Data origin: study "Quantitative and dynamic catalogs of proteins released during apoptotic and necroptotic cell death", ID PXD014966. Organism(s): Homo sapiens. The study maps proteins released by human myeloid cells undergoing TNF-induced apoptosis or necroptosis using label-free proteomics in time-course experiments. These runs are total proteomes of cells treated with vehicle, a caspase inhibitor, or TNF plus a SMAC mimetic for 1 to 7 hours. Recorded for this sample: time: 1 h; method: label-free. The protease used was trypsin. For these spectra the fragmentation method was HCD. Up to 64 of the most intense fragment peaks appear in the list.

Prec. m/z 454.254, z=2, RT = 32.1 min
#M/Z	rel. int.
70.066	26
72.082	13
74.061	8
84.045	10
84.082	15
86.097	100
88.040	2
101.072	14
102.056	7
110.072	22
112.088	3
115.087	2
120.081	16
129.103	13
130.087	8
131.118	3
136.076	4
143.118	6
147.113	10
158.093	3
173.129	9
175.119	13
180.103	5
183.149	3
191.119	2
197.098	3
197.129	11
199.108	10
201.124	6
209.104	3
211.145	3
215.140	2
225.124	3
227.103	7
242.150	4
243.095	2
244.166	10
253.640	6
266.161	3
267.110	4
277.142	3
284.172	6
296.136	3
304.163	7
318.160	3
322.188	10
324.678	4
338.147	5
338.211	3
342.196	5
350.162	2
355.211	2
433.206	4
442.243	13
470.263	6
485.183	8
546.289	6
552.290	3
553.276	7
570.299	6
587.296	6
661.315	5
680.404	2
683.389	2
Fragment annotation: 147.11 y1+ +K; 284.17 y2+ +H; 355.21 y3+ +A; 442.24 y4+ +S; 570.30 y5+ +Q; 683.39 y6+ +L; 342.20 y6++; 225.12 b2+ +[Gln->pyro-Glu]-QL; 338.21 b3+ +L; 129.10 y1-H2O+; 130.09 y1-NH3+; 266.16 y2-H2O+; 552.29 y5-H2O+; 553.28 y5-NH3+; 277.14 y5-NH3++; 84.05 a1+; 197.13 a2+; 209.10 AH internal; 242.15 LQ internal; 296.14 SAH internal; 84.08 K-NH3 immonium; 86.10 L/I immonium; 101.07 Q immonium; 110.07 H immonium
Leading candidate: [Gln->pyro-Glu]-QLLQSAHK (confidence 0.99)
Modified residues: cyclisation to pyroglutamate on the N-terminus; Formula: C40H66N12O12; Backbone bonds with an ion: 6 of 7; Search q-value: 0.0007; Protein match: Anamorsin (CIAPIN1, Q6FI81); Protein positions: 49-56; Organism: Homo sapiens; Observed mass: 906.493 Da
Another precursor seems to contribute: HEAM[Oxidation]ITDLEER, charge 3, m/z 453.88; its peaks: 175.12 y1+; 267.11 b2+; 304.16 y2+; 338.15 b3+; 433.21 y3+; 485.18 b4+; 546.29 y4+; 661.32 y5+